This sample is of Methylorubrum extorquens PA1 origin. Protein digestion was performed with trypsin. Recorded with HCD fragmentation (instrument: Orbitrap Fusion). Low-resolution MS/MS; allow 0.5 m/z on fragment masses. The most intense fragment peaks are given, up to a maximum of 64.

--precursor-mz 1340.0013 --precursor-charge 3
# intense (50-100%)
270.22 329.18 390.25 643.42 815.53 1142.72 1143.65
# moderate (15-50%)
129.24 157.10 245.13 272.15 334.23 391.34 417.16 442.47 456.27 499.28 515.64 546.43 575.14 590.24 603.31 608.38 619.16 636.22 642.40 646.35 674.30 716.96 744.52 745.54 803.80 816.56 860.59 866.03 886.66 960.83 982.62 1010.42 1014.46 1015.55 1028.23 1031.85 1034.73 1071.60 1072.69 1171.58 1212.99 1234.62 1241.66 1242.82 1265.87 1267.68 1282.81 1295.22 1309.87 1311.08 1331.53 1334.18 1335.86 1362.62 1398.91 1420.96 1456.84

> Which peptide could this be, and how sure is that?
[+43.0058]-ILFEGAQGALLDVDHGTYPFVTSSNTVAGQAATGSGLGPR
Probability: 0.90

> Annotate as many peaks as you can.
a1 = 129.24 | b1 = 157.10 | b2 = 270.22 | y2 = 272.15 | y3 = 329.18 | b3 = 417.16 | y4 = 442.47 | y5 = 499.28 | b4 = 546.43 | b5 = 603.31 | y7 = 643.42 | b6 = 674.30 | y8 = 744.52 | y9 = 815.53 | y9+i = 816.56 | y10 = 886.66 | y11 = 1014.46 | y12 = 1071.60 | y12+i = 1072.69 | y13 = 1142.72 | y13+i = 1143.65 | y14 = 1241.66 | precursor-H2O^3 = 1334.18 | y16 = 1456.84

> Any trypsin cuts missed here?
No site was missed.

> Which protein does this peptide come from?
Adenylosuccinate synthetase (purA, B7L289), residues 218 to 257.